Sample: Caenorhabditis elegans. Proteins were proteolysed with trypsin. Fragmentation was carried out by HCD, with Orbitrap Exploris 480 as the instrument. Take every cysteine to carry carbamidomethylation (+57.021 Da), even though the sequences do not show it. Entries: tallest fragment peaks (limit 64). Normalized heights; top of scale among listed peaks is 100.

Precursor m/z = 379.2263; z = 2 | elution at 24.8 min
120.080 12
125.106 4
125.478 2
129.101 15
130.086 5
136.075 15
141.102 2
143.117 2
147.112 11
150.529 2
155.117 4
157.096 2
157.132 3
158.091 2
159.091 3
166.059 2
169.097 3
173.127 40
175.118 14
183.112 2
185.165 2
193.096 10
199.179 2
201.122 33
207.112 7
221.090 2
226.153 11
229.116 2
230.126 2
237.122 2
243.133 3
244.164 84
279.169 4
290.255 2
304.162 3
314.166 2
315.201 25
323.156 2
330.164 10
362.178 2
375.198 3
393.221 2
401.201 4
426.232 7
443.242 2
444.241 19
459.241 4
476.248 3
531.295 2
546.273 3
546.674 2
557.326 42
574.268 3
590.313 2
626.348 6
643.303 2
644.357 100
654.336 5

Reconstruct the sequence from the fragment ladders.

The precursor appears at m/z 379.2263 with charge 2+; its neutral mass is 756.438 Da.

y ions: C-terminus first, starting mass water plus a proton (19.018):
y1 147.112: +128.094 = K
y2 244.164: +97.052 = P
y3 315.201: +71.037 = A
y4 444.241: +129.040 = E
y5 557.326: +113.085 = L/I
y6 644.357: +87.031 = S
The last y ion falls 113.09 short of MH+, which corresponds to L/I

Peptide matched to the spectrum: LSIEAPK, computed mass 756.438 Da. These steps cannot tell L from I.

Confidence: probable, 95%
Other contenders: ISLEAPK (unlikely, 5%)
Assigned peaks for the leading candidate: 147.11 y1, 244.16 y2, 315.20 y3, 444.24 y4, 557.33 y5, 279.17 y5(2+), 644.36 y6, 201.12 b2, 129.10 y1-H2O, 130.09 y1-NH3, 226.15 y2-H2O, 426.23 y4-H2O, 626.35 y6-H2O, 314.17 y6-NH3(2+), 183.11 b2-H2O, 173.13 a2, 141.10 int AP-CO, 169.10 int AP, 243.13 int IE, 330.16 int SIE, 401.20 int SIEA